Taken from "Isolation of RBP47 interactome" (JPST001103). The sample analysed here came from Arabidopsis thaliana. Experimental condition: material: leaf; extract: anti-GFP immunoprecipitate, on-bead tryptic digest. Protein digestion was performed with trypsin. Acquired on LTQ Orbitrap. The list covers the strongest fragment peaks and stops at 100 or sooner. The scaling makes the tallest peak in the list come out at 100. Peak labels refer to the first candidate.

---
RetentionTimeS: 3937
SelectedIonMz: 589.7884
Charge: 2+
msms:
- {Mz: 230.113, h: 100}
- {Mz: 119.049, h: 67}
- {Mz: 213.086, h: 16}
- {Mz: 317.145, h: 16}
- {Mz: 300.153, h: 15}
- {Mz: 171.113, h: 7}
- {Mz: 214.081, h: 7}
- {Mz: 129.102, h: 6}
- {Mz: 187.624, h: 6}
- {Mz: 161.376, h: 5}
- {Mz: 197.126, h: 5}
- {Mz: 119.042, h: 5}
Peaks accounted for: 230.11 = y2, 317.15 = y3, 171.11 = b2, 300.15 = b3, 213.09 = y2-NH3
Top candidate: IGEITSGGFSPN
Est. probability: 0.85
Next best: none in contention
Mods: none; Molecular formula: C51H79N13O19; Precursor mass error: +0.6 ppm; Share of listed intensity explained: 60%; Bond coverage: 4 of 11; Neutral mass: 1177.562 Da; Termini: one end was not made by the enzyme; Stretches of unproven order: I1-G2, I4-F9, P11-N12